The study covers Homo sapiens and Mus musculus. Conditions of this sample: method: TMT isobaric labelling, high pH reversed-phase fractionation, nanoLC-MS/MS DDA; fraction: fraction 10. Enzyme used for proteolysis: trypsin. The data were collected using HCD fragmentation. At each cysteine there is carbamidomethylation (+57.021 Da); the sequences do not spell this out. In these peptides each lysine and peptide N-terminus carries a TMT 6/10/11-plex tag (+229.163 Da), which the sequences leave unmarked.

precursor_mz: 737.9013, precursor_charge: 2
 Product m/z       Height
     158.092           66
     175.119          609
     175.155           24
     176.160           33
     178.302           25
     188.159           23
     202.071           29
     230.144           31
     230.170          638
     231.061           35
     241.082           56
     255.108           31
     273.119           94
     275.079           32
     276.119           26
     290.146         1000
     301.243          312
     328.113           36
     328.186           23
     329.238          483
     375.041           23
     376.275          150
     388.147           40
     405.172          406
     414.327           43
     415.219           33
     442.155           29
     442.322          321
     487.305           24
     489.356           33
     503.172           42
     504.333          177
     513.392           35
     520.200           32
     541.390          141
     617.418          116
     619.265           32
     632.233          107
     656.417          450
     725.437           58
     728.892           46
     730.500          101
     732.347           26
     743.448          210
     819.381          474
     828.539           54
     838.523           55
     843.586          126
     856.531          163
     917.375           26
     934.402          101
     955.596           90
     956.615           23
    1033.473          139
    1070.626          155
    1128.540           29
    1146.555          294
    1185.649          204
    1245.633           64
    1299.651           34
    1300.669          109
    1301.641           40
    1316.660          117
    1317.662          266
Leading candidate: VLVDSLVDDDR
How sure: 99%
PTMs: only the fixed ones
Calculated mass: 1473.7878 Da
Intensity explained: 80%
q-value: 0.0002
Species: Mus musculus
Neutral mass: 1473.788 Da
Labelled peaks: [(175.12, "y1"), (290.15, "y2"), (405.17, "y3"), (520.20, "y4"), (619.27, "y5"), (732.35, "y6"), (819.38, "y7"), (934.40, "y8"), (1033.47, "y9"), (1146.56, "y10"), (329.24, "b1"), (442.32, "b2"), (541.39, "b3"), (656.42, "b4"), (743.45, "b5"), (856.53, "b6"), (955.60, "b7"), (1070.63, "b8"), (1185.65, "b9"), (1300.67, "b10"), (158.09, "y1-17"), (273.12, "y2-17"), (388.15, "y3-17"), (503.17, "y4-17"), (917.38, "y8-17"), (1128.54, "y10-18"), (725.44, "b5-18"), (838.52, "b6-18"), (301.24, "a1"), (414.33, "a2"), (513.39, "a3"), (828.54, "a6"), (728.89, "p-18(2+)"), (231.06, "internal DD"), (328.19, "internal LVD"), (415.22, "internal LVDS"), (230.17, "intact tag")]